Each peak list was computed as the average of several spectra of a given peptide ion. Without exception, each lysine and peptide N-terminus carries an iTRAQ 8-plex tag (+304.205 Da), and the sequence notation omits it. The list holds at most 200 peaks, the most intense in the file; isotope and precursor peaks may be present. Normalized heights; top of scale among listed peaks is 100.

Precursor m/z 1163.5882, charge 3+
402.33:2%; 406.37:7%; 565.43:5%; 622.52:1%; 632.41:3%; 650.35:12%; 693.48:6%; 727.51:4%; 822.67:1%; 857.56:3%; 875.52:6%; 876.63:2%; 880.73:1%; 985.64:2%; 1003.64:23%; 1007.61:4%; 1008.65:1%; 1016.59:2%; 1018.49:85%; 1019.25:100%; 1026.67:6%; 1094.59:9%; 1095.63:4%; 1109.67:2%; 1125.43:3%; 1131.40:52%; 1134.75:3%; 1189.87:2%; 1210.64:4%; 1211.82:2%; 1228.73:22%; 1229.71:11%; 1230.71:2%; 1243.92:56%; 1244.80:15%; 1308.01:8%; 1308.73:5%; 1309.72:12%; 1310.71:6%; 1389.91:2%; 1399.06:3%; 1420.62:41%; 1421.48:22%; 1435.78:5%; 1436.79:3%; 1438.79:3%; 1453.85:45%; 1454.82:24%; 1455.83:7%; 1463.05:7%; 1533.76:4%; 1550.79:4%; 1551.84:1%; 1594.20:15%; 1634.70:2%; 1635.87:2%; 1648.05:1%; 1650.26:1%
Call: TPFPQQPQPQPPQYLQSQSDAQQYVQR
Probability correct: 0.99
Mods: only the fixed ones; Calculated mass: 3487.7427 Da; Share of listed intensity explained: 72%; Cleavages seen: 16 of 26; Protein: DEAD-box ATP-dependent RNA helicase 6 (RH6, Q94BV4); Protein positions: 44-70; Taxon: Arabidopsis thaliana; Stretches of unproven order: P2-F3, P4-Q5, P7-Q8, P9-Q10, Q13-Y14, S17-Q18, D20-Q22, Q26-R27
Marked peaks: {"402.33": "y3", "406.37": "b1", "565.43": "y4", "632.41": "b3-H2O", "650.35": "b3", "693.48": "y5", "985.64": "b6-H2O", "1003.64": "b6", "1007.61": "y8", "1008.65": "y8 isotope", "1018.49": "y17²⁺", "1026.67": "b15²⁺", "1094.59": "y9", "1095.63": "y9 isotope", "1131.40": "y19²⁺", "1210.64": "b8-H2O", "1211.82": "b8-H2O isotope", "1228.73": "b8", "1229.71": "b8 isotope", "1243.92": "y21²⁺", "1308.01": "y22²⁺", "1308.73": "b9-NH3", "1309.72": "y11", "1310.71": "y11 isotope", "1399.06": "b22²⁺", "1420.62": "y24²⁺", "1435.78": "b10-H2O", "1453.85": "b10", "1454.82": "b10 isotope", "1463.05": "b23²⁺", "1550.79": "y13", "1551.84": "y13 isotope", "1594.20": "b25²⁺", "1648.05": "b12"}

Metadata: Sample source (organism): Arabidopsis thaliana. Fragmentation: CID. The fragment scans are low resolution (about ±0.5 m/z).